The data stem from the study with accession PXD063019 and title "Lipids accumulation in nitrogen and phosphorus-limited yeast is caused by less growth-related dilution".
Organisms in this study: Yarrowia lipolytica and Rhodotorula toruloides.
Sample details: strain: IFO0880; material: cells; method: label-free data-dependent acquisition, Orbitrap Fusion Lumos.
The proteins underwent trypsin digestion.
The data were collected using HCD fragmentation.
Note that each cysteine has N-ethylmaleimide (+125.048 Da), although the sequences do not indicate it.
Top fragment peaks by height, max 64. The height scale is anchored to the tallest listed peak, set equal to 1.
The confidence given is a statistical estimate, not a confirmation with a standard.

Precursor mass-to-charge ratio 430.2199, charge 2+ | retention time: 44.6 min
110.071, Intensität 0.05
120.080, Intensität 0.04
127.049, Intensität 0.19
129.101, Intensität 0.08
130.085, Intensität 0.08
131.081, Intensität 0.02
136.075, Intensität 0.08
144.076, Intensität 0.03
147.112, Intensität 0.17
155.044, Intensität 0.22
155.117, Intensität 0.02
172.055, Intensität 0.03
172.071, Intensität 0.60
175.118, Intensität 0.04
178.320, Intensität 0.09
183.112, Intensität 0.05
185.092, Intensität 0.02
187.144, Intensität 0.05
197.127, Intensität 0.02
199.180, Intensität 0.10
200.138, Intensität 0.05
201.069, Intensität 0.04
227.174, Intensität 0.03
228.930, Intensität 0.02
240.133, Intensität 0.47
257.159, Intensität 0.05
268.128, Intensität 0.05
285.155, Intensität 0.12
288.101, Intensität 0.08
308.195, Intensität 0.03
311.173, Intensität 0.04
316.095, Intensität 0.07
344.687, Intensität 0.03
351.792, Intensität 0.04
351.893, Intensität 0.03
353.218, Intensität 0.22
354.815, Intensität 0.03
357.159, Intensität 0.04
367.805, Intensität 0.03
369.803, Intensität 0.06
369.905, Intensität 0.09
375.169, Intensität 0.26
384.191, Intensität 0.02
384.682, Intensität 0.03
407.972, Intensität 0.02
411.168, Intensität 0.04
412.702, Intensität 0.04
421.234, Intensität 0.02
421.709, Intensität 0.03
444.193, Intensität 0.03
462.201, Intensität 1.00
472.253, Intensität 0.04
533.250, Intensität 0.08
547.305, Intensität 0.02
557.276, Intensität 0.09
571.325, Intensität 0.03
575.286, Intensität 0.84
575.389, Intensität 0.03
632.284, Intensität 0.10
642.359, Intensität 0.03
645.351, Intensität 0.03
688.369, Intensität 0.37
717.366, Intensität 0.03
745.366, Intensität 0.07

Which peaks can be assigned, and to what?
y1 +K 147.112 | y2 +C 375.169 | y3 +S 462.201 | y4 +L 575.286 | y5 +I 688.369 | y5²⁺ 344.687 | b2 +GN 172.071 | b3 +I 285.155 | y1-H2O 129.101 | y1-NH3 130.085 | y2-H2O 357.159 | y3-H2O 444.193 | y4-H2O 557.276 | b2-NH3 155.044 | b3-NH3 268.128 | a2 144.076 | a3 257.159 | prec-NH3²⁺ 421.709 | internal IL-CO 199.180 | internal IL 227.174 | internal SC-CO 288.101 | internal SC 316.095

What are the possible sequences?
GNILSCK 0.99

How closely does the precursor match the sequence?
The mass error is -2.0 ppm, as the calculated m/z is 430.2207.

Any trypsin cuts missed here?
None were missed.

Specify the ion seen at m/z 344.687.
What appears at m/z 344.687 is y5²⁺, namely the last 5 residues (ILSCK), charge 2+.

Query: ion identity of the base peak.
The peak at m/z 462.201 is y3: the last 3 residues (SCK), charge 1+.